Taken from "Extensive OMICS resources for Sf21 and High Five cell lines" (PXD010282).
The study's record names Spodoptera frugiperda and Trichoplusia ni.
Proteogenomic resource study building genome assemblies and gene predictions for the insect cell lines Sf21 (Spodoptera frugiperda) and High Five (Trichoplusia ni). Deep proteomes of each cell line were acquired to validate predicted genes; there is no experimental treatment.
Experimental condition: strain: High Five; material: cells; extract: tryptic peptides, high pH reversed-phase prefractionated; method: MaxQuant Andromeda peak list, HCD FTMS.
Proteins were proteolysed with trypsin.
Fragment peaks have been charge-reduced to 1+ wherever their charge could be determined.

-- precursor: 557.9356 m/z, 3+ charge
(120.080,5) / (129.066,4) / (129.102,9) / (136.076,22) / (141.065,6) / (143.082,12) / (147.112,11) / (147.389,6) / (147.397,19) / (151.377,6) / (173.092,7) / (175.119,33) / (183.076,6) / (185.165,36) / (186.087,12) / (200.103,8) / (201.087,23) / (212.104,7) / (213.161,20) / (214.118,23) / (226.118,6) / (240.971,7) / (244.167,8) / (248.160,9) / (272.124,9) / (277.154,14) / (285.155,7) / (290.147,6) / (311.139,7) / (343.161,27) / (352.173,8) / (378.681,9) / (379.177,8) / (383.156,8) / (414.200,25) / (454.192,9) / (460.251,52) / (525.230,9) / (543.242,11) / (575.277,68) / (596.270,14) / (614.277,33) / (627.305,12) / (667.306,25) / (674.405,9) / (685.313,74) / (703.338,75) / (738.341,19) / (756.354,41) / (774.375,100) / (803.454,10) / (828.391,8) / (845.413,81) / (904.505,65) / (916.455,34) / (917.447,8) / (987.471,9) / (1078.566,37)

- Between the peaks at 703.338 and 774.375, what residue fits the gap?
  The gap amounts to 71.037; the matching residue is alanine (A) at residue mass 71.037.

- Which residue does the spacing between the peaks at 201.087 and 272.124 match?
  The separation is 71.037, consistent with alanine (A) at residue mass 71.037.

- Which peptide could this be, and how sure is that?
  EAAEAAAAAAAAQDAVDR, probability 0.99

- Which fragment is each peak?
  143.082 (int AA), 173.092 (a2), 175.119 (y1), 183.076 (b2-18), 200.103 (int AQ), 201.087 (b2), 214.118 (int AAA), 272.124 (b3), 285.155 (int AAAA), 290.147 (y2), 343.161 (int AAEA), 352.173 (y6^2), 378.681 (y7-18^2), 379.177 (y7-17^2), 383.156 (b4-18), 414.200 (y8-18^2), 454.192 (b5-18), 460.251 (y4), 525.230 (b6-18), 543.242 (b6), 575.277 (y5), 596.270 (b7-18), 614.277 (b7), 667.306 (b8-18), 685.313 (b8), 703.338 (y6), 738.341 (b9-18), 756.354 (b9), 774.375 (y7), 828.391 (y8-17), 845.413 (y8), 916.455 (y9)

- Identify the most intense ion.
  m/z 774.375 corresponds to y7, i.e. the last 7 residues (AQDAVDR), charge 1+.

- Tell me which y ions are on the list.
  y1, y2, y4, y5, y6, y7, y8 and y9.

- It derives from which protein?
  Spectrin beta chain, non-erythrocytic 2 (LOC118267743, A0A9R0DMT1, Spodoptera frugiperda), residues 2354 to 2371 (shared; other genes: 2).

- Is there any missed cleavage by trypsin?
  No, none.